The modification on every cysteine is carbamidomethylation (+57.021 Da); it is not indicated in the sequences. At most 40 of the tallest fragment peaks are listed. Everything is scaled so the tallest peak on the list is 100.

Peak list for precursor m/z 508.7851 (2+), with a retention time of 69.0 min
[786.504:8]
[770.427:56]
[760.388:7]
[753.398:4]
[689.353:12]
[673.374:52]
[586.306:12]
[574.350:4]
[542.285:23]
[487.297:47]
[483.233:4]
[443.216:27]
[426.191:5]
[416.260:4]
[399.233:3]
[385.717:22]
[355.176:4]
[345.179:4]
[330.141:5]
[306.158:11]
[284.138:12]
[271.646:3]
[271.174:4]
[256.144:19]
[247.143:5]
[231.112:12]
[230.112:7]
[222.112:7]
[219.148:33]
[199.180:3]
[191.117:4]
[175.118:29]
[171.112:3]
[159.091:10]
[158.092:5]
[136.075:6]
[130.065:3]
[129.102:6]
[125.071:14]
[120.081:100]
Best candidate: VFPWAQIR (confidence 99%)
Modifications: none
Calculated monoisotopic mass: 1015.5603 Da
Error: -4.6 ppm
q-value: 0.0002
Protein match: Leucyl-cystinyl aminopeptidase (Lnpep, Q8C129)
Position in protein: 160-167
Organism: Mus musculus
Neutral mass: 1015.556 Da
Residues the ladder does not order: V1-F2, Q6-I7
Peaks accounted for: 120.081 -> immonium F, 158.092 -> y1-17, 159.091 -> immonium W, 175.118 -> y1, 219.148 -> a2, 247.143 -> b2, 256.144 -> int(PW-28), 271.174 -> y2-17, 284.138 -> int(PW), 355.176 -> int(PWA), 385.717 -> y6(2+), 399.233 -> y3-17, 416.260 -> y3, 483.233 -> int(PWAQ), 487.297 -> y4, 673.374 -> y5, 753.398 -> y6-17, 770.427 -> y6

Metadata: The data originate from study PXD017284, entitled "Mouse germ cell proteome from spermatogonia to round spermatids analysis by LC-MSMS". In terms of species, the sample is from Mus musculus. Sample conditions: material: male germ cells; fraction: fraction 5. Proteins were proteolysed with trypsin. Instrument: Q Exactive HF, HCD.